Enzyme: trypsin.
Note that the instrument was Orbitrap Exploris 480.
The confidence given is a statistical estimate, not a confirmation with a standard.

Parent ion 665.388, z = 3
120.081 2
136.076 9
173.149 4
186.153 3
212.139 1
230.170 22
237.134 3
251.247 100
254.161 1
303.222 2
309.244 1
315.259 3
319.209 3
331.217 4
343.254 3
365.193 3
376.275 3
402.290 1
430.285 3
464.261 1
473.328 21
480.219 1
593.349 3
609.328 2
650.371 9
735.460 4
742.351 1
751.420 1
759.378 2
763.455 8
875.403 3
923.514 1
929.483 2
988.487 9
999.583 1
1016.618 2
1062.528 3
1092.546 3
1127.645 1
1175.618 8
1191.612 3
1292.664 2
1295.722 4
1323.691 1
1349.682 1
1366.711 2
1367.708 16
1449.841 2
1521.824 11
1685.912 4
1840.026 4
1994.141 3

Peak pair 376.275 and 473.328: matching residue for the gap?
Observed difference: 97.053. Matching residue: proline (P). Residue mass: 97.053.

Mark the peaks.
376.275,y1 +K[TMT6plex]
473.328,y2 +P
751.420,y4 +YD
331.217,b1 +[TMT6plex]-T
430.285,b2 +V
593.349,b3 +Y
650.371,b4 +G
763.455,b5 +L
1521.824,b11
999.583,b7-17
1127.645,b8-17
303.222,a1
402.290,a2
735.460,a5
1994.141,prec
759.378,internal-PRQVYD
136.076,immonium Y
230.170,whole tag

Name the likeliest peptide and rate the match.
[TMT6plex]-TVYGLPRQVYDPK[TMT6plex]
Match confidence: near certain
Also possible: -

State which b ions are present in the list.
b1, b2, b3, b4, b5 and b11.

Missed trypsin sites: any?
missed=1; after R7.

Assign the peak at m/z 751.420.
The identity of the m/z 751.420 peak is y4: the last 4 residues (YDPK), charge 1+.

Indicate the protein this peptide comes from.
Calponin-1 (CNN1, P51911), residues 259 to 271.